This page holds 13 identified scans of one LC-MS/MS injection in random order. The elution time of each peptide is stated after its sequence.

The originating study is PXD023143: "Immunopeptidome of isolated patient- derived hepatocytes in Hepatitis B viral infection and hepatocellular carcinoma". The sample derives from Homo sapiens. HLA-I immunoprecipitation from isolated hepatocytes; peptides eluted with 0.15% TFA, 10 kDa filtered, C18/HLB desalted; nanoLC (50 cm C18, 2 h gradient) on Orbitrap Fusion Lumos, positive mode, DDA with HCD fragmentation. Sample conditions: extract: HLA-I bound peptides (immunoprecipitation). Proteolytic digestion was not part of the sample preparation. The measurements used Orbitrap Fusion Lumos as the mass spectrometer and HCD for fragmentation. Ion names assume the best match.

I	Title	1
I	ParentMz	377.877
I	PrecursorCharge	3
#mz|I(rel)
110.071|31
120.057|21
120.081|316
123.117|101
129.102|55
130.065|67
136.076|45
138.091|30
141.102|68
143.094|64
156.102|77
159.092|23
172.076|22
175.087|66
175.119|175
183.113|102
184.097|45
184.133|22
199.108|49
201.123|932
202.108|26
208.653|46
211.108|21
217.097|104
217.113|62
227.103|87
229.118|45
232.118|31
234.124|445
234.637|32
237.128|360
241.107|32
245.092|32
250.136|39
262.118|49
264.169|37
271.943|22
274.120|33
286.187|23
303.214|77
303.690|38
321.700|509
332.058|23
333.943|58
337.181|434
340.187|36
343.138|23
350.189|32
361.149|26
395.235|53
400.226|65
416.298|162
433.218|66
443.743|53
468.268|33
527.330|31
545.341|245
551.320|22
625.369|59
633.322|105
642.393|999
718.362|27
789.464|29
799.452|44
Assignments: 175.119 (y1); 303.214 (y2); 416.298 (y3); 208.653 (y3²⁺); 545.341 (y4); 642.393 (y5); 321.700 (y5²⁺); 789.464 (y6); 395.235 (y6²⁺); 229.118 (b2); 286.187 (y2-NH3); 527.330 (y4-H2O); 264.169 (y4-H2O²⁺); 625.369 (y5-NH3); 443.743 (y7-NH3²⁺); 211.108 (b2-H2O); 201.123 (a2); 199.108 (int PE-CO); 227.103 (int PE); 234.124 (int NF-CO); 262.118 (int NF); 340.187 (int PEI); 120.081 (immonium F)
Proposed peptides:
* DLNFPEIKR	99%
tR = 56.3 min

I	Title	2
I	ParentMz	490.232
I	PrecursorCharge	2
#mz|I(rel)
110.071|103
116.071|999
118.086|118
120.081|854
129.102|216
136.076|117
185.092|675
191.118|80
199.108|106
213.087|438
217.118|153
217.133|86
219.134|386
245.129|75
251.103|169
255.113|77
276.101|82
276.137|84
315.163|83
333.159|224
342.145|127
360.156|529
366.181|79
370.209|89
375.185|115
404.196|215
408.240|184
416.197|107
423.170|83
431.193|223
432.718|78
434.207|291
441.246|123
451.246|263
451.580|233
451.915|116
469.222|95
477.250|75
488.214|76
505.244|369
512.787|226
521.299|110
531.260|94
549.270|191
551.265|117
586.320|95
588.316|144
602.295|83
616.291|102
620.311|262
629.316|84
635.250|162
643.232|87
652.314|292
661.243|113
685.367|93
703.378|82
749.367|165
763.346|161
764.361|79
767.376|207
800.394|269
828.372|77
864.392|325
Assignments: 116.071 (y1); 217.118 (y2); 549.270 (y5); 620.311 (y6); 767.376 (y7); 432.718 (y8²⁺); 213.087 (b2); 360.156 (b3); 431.193 (b4); 488.214 (b5); 635.250 (b6); 763.346 (b7); 864.392 (b8); 199.108 (y2-H2O); 531.260 (y5-H2O); 602.295 (y6-H2O); 703.378 (y7-CH4SO); 749.367 (y7-H2O); 375.185 (y7-H2O²⁺); 342.145 (b3-H2O); 800.394 (b8-CH4SO); 185.092 (a2); 217.133 (int PF-CO); 245.129 (int PF); 276.101 (int AGM(+15.99)); 276.137 (int M(+15.99)K); 333.159 (int GM(+15.99)K); 404.196 (int AGM(+15.99)K); 423.170 (int FAGM(+15.99)); 434.207 (int GM(+15.99)KT); 120.081 (immonium F)
Proposed peptides:
* DPFAGM(+15.99)KTP	99%
tR = 40.5 min

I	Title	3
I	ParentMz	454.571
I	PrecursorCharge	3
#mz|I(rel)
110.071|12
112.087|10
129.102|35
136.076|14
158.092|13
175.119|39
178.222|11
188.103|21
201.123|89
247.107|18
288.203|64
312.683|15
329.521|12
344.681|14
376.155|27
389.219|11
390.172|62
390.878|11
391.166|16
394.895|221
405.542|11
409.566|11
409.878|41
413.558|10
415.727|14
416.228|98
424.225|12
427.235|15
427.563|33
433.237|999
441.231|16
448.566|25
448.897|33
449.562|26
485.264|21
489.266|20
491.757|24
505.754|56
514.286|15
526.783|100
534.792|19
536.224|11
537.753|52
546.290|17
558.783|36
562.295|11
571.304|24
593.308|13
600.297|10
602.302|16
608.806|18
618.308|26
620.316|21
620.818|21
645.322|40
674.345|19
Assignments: 175.119 (y1); 288.203 (y2); 546.290 (y4); 674.345 (y5); 415.727 (y6²⁺); 329.521 (y7³⁺); 416.228 (y9³⁺); 376.155 (b3); 344.681 (b5²⁺); 537.753 (b8²⁺); 158.092 (y1-NH3); 485.264 (y7-NH3²⁺); 558.783 (y8-NH3²⁺); 201.123 (a2); 433.237 (parent-CH4SO³⁺); 448.566 (parent-H2O³⁺); 448.897 (parent-NH3³⁺); 112.087 (immonium R-NH3)
Proposed peptides:
* DLM(+15.99)RRQEELR	99%
tR = 25.9 min

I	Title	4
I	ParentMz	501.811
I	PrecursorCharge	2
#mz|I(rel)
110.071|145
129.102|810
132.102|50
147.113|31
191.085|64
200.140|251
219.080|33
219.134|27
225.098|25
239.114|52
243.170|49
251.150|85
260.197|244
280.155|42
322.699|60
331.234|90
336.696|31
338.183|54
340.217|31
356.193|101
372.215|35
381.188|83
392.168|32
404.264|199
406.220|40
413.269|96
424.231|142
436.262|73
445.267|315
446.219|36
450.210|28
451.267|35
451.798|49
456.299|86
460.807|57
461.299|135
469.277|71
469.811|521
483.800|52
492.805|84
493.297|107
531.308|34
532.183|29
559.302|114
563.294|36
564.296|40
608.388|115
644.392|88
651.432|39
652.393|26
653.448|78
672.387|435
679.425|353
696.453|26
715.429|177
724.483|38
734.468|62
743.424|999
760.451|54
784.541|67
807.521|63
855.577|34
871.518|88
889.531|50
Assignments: 132.102 (y1); 260.197 (y2); 331.234 (y3); 784.541 (y7); 855.577 (y8); 219.080 (b2); 446.219 (b4); 559.302 (b5); 280.155 (b5²⁺); 672.387 (b6); 336.696 (b6²⁺); 743.424 (b7); 372.215 (b7²⁺); 871.518 (b8); 436.262 (b8²⁺); 243.170 (y2-NH3); 608.388 (b6-CH4SO); 679.425 (b7-CH4SO); 807.521 (b8-CH4SO); 191.085 (a2); 531.308 (a5); 644.392 (a6); 715.429 (a7); 469.811 (parent-CH4SO²⁺); 492.805 (parent-H2O²⁺); 493.297 (parent-NH3²⁺)
Proposed peptides:
* M(+15.99)AARIIAKL	99%
tR = 44.7 min

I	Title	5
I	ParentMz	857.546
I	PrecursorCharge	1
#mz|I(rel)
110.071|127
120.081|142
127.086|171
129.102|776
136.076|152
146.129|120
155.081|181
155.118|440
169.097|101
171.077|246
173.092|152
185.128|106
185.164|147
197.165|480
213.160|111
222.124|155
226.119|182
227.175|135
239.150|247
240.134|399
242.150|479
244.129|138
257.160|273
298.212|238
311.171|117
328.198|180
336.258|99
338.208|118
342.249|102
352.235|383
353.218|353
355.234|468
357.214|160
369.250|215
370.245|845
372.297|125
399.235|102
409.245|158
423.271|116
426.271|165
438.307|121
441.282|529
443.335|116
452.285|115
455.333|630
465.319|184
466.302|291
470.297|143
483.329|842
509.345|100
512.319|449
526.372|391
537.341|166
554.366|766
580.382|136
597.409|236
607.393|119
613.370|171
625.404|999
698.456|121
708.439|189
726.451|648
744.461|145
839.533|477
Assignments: 257.160 (b2); 370.245 (b3); 483.329 (b4); 554.366 (b5); 625.404 (b6); 726.451 (b7); 357.214 (y4-H2O); 470.297 (y5-H2O); 465.319 (b4-H2O); 466.302 (b4-NH3); 537.341 (b5-NH3); 607.393 (b6-H2O); 708.439 (b7-H2O); 342.249 (a3); 455.333 (a4); 526.372 (a5); 597.409 (a6); 698.456 (a7); 839.533 (parent-H2O); 226.119 (int AAT-H2O); 244.129 (int AAT); 298.212 (int LIA); 355.234 (int QLI); 369.250 (int LIAA); 426.271 (int QLIA)
Proposed peptides:
* KQLIAATI	99%
tR = 54.6 min

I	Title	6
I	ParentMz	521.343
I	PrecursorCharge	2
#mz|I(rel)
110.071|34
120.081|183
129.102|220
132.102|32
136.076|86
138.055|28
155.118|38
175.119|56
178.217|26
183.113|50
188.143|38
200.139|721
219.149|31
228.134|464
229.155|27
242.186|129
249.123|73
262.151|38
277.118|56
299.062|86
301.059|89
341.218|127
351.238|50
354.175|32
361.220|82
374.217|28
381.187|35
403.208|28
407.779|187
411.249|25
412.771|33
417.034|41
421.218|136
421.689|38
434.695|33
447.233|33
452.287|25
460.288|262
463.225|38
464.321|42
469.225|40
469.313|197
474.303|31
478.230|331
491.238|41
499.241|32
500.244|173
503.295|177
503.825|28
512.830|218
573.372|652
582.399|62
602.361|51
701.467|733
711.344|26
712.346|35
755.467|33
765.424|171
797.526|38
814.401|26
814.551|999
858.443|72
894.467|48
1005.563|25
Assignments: 175.119 (y1); 262.151 (y2); 361.220 (y3); 460.288 (y4); 573.372 (y5); 701.467 (y6); 351.238 (y6²⁺); 814.551 (y7); 407.779 (y7²⁺); 464.321 (y8²⁺); 228.134 (b2); 341.218 (b3); 469.313 (b4); 582.399 (b5); 797.526 (y7-NH3); 452.287 (b4-NH3); 200.139 (a2); 512.830 (parent-NH3²⁺); 242.186 (int LK)
Proposed peptides:
* NILKLVVSR	99%
tR = 58.0 min

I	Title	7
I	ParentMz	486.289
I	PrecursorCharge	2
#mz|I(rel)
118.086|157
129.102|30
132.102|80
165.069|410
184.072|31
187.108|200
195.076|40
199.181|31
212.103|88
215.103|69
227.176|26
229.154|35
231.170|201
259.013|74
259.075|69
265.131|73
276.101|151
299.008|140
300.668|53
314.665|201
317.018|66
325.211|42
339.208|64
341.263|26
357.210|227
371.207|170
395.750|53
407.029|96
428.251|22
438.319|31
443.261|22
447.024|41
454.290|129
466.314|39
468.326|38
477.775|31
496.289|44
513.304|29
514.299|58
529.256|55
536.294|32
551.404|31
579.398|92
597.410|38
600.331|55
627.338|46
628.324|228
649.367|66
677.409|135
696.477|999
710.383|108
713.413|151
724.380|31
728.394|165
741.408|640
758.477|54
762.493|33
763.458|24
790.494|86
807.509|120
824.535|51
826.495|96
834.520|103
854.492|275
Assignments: 118.086 (y1); 231.170 (y2); 696.477 (y6); 824.535 (y7); 276.101 (b2); 529.256 (b4); 265.131 (b4²⁺); 628.324 (b5); 314.665 (b5²⁺); 741.408 (b6); 371.207 (b6²⁺); 854.492 (b7); 807.509 (y7-NH3); 212.103 (b2-CH4SO); 259.075 (b2-NH3); 677.409 (b6-CH4SO); 724.380 (b6-NH3); 790.494 (b7-CH4SO); 600.331 (a5); 713.413 (a6); 826.495 (a7); 454.290 (parent-CH4SO²⁺); 477.775 (parent-NH3²⁺); 199.181 (int LL-CO); 227.176 (int LL); 466.314 (int PRVL); 579.398 (int PRVLL)
Proposed peptides:
* M(+15.99)QPRVLLV	99%
tR = 60.0 min

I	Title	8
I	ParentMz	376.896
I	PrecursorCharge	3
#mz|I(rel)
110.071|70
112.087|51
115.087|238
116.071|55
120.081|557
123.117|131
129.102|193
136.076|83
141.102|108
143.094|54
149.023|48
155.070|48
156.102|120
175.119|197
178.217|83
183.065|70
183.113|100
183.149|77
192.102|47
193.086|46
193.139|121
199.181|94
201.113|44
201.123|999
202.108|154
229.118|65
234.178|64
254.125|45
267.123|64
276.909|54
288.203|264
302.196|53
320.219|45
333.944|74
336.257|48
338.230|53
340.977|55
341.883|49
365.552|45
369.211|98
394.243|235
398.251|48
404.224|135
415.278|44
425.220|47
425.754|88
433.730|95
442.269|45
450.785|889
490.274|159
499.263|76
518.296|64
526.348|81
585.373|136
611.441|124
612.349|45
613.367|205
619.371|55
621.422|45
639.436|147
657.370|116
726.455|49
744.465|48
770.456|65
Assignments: 175.119 (y1); 288.203 (y2); 518.296 (y4); 394.243 (y6²⁺); 450.785 (y7²⁺); 229.118 (b2); 657.370 (y5-NH3); 770.456 (y6-NH3); 442.269 (y7-NH3²⁺); 201.123 (a2); 112.087 (immonium R-NH3)
Proposed peptides:
* DILIRTELR	99%
tR = 55.0 min

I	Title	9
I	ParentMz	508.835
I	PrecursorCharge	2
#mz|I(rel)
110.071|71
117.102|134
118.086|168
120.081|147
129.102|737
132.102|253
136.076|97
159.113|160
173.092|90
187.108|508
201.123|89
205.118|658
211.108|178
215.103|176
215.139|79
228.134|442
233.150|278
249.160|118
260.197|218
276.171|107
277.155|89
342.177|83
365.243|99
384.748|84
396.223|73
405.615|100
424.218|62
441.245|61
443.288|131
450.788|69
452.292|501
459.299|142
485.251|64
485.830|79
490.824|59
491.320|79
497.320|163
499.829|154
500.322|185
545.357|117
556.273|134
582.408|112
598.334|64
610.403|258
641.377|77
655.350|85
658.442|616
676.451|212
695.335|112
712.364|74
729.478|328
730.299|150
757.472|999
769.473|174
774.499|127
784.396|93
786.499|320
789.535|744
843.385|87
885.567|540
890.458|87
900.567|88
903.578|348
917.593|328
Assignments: 132.102 (y1); 260.197 (y2); 676.451 (y5); 789.535 (y6); 917.593 (y7); 459.299 (y7²⁺); 228.134 (b2); 497.320 (b4); 249.160 (b4²⁺); 610.403 (b5); 757.472 (b6); 885.567 (b7); 443.288 (b7²⁺); 900.567 (y7-NH3); 450.788 (y7-NH3²⁺); 211.108 (b2-NH3); 582.408 (a5); 729.478 (a6); 499.829 (parent-H2O²⁺); 500.322 (parent-NH3²⁺); 276.171 (int FK); 545.357 (int RIFK); 120.081 (immonium F)
Proposed peptides:
* VQIRIFKI	99%
tR = 65.4 min

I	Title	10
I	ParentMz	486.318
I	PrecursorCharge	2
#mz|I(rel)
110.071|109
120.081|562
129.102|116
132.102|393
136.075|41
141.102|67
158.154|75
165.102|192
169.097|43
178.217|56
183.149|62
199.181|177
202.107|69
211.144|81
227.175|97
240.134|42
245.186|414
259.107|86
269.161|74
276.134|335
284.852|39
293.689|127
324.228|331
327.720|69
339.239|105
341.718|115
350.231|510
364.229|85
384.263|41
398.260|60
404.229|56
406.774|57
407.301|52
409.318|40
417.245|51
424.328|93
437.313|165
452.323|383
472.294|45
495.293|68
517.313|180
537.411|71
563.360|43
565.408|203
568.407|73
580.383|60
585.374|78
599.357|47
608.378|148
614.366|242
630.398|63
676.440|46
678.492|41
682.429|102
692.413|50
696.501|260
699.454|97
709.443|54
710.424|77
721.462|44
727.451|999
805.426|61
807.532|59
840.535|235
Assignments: 132.102 (y1); 245.186 (y2); 568.407 (y5); 696.501 (y6); 276.134 (b2); 404.229 (b3); 614.366 (b5); 727.451 (b6); 364.229 (b6²⁺); 840.535 (b7); 227.175 (y2-H2O); 807.532 (y7-NH3); 259.107 (b2-NH3); 709.443 (b6-H2O); 710.424 (b6-NH3); 699.454 (a6); 183.149 (int PI-CO); 211.144 (int PI); 324.228 (int PIL); 339.239 (int KPI); 437.313 (int PILL); 452.323 (int KPIL); 120.081 (immonium F)
Proposed peptides:
* FQKPILLI	98%
tR = 78.7 min

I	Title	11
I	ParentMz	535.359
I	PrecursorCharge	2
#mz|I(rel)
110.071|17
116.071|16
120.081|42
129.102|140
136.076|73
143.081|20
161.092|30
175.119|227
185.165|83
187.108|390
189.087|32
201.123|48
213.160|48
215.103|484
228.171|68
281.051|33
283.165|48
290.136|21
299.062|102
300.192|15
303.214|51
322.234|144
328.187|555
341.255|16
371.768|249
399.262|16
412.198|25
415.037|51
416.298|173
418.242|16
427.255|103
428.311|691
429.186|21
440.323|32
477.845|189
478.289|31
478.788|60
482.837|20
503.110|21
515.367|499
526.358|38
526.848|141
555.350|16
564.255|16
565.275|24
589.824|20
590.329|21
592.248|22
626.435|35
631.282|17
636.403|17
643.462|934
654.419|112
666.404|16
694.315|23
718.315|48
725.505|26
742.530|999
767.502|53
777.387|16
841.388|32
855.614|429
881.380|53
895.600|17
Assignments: 175.119 (y1); 303.214 (y2); 416.298 (y3); 515.367 (y4); 643.462 (y5); 322.234 (y5²⁺); 742.530 (y6); 371.768 (y6²⁺); 855.614 (y7); 428.311 (y7²⁺); 477.845 (y8²⁺); 215.103 (b2); 328.187 (b3); 427.255 (b4); 555.350 (b5); 654.419 (b6); 767.502 (b7); 895.600 (b8); 626.435 (y5-NH3); 725.505 (y6-NH3); 636.403 (b6-H2O); 187.108 (a2); 300.192 (a3); 399.262 (a4); 526.358 (parent-H2O²⁺); 526.848 (parent-NH3²⁺); 185.165 (int VI-CO); 213.160 (int VI); 228.171 (int VK); 341.255 (int IVK); 440.323 (int VIVK)
Proposed peptides:
* DVIVKVIKR	99%
tR = 39.0 min

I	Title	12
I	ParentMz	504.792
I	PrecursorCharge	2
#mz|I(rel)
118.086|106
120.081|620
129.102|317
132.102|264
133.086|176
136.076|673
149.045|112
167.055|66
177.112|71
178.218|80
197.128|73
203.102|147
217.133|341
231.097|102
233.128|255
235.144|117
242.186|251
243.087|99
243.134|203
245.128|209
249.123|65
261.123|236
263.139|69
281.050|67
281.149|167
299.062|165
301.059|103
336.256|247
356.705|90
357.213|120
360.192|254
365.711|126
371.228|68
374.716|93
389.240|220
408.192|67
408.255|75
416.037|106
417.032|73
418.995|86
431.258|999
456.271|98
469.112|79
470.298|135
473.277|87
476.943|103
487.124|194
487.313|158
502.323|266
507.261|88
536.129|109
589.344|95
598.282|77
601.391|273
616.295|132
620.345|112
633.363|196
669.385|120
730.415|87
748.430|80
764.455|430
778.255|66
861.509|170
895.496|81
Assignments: 132.102 (y1); 389.240 (y3); 502.323 (y4); 601.391 (y5); 764.455 (y6); 861.509 (y7); 431.258 (y7²⁺); 245.128 (b2); 408.192 (b3); 507.261 (b4); 620.345 (b5); 243.134 (y2-H2O); 371.228 (y3-H2O); 217.133 (a2); 233.128 (int PY-CO); 235.144 (int YV-CO); 242.186 (int LK); 261.123 (int PY); 263.139 (int YV); 360.192 (int PYV); 470.298 (int VLKE); 473.277 (int PYVL); 730.415 (int PYVLKE); 120.081 (immonium F); 136.076 (immonium Y)
Proposed peptides:
* FPYVLKEI	99%
tR = 75.1 min

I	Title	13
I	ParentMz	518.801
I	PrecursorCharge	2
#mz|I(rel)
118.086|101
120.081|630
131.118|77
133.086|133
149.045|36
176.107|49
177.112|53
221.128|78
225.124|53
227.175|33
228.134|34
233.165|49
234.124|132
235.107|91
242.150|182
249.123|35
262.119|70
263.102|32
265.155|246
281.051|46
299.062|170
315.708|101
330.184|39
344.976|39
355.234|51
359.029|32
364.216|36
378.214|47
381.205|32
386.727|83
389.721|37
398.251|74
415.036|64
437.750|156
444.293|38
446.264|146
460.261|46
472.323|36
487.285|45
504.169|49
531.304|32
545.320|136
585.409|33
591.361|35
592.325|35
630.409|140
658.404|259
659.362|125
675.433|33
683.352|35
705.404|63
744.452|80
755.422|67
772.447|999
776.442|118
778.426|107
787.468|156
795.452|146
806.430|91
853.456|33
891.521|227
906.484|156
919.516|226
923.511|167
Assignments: 118.086 (y1); 265.155 (y2); 795.452 (y6); 923.511 (y7); 242.150 (b2); 398.251 (b3); 545.320 (b4); 658.404 (b5); 772.447 (b6); 386.727 (b6²⁺); 919.516 (b7); 460.261 (b7²⁺); 778.426 (y6-NH3); 906.484 (y7-NH3); 225.124 (b2-NH3); 755.422 (b6-NH3); 378.214 (b6-NH3²⁺); 630.409 (a5); 744.452 (a6); 891.521 (a7); 228.134 (int IN); 234.124 (int NF-CO); 262.119 (int NF); 531.304 (int RFIN); 120.081 (immonium F)
Proposed peptides:
* IQRFINFV	99%
tR = 72.7 min